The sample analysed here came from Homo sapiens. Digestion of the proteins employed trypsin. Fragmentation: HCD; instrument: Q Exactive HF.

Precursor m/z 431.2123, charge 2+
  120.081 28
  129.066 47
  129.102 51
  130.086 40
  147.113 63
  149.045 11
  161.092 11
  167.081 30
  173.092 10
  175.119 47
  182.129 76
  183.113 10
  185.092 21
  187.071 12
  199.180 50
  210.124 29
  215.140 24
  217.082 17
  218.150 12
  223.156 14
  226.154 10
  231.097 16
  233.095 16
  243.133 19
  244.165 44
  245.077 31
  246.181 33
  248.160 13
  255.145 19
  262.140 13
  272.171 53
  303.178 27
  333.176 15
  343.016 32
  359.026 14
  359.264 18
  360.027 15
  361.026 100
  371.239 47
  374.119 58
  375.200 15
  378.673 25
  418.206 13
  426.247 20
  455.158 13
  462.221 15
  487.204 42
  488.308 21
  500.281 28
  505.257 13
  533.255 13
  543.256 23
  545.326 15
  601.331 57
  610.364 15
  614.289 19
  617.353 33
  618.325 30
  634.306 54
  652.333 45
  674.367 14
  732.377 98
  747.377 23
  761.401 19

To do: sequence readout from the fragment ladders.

The neutral mass is 860.410 Da for the 2+ precursor at m/z 431.2123.

y ladder as read from the C-terminus, with water plus a proton (19.018) as the base:
y1 147.113: +128.095 = K
y2 246.181: +99.068 = V
y3 359.264: +113.083 = L/I
y4 488.308: +129.044 = E
y5 617.353: +129.045 = E
y6 732.377: +115.024 = D
The whole peptide (MH+) lies 129.04 above the last y ion, matching E

b series from the N-terminal end, starting value H+ (1.007):
b2 245.077: +244.070 = a gap that may be D + E, or M(+15.99) + P (this step gives no order)
b3 374.119: +129.042 = E

EDEELVK is the matched peptide, and its calculated mass is 860.413 Da. These steps cannot tell L from I.

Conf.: 90%
Alternative assignments: EMTEVPR (prob. 5%)
Fragment assignments (best match): y1-H2O at 129.102, y1-NH3 at 130.086, y1 at 147.113, a2 at 217.082, b2 at 245.077, y2 at 246.181, y3 at 359.264, b3 at 374.119, int DEEL at 487.204, y4 at 488.308, y5 at 617.353, y6 at 732.377